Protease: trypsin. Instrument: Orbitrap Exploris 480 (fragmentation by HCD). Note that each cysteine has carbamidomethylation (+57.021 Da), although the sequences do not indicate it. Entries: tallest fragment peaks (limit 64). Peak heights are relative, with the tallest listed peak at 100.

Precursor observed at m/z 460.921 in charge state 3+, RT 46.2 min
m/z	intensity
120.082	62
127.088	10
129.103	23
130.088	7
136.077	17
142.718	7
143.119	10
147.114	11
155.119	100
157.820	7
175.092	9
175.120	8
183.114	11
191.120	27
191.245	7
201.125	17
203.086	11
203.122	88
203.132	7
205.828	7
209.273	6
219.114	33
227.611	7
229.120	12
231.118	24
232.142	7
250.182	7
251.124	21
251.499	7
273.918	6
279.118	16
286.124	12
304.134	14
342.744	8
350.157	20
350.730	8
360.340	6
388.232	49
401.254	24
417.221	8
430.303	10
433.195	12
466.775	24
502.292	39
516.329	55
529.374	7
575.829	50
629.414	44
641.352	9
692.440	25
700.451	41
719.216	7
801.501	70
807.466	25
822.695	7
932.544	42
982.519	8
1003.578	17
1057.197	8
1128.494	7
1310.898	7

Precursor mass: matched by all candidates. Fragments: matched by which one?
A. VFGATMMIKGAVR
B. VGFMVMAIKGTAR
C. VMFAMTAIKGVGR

C.

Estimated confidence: near certain, 99%
Fragment assignments:
- 120.082: F immonium
- 175.092: internal-AM-CO
- 175.120: y1
- 191.120: internal-FA-CO
- 203.086: internal-AM
- 203.122: a2
- 219.114: internal-FA
- 231.118: b2
- 232.142: y2
- 251.124: internal-MF-CO
- 279.118: internal-MF
- 286.124: internal-AMT-H2O
- 304.134: internal-AMT
- 350.157: internal-MFA
- 350.730: y7++
- 388.232: y4
- 401.254: y8++
- 417.221: internal-MTAI
- 466.775: y9++
- 502.292: y10++
- 516.329: y5
- 575.829: y11++
- 629.414: y6
- 641.352: y12++
- 700.451: y7
- 801.501: y8
- 932.544: y9
- 1003.578: y10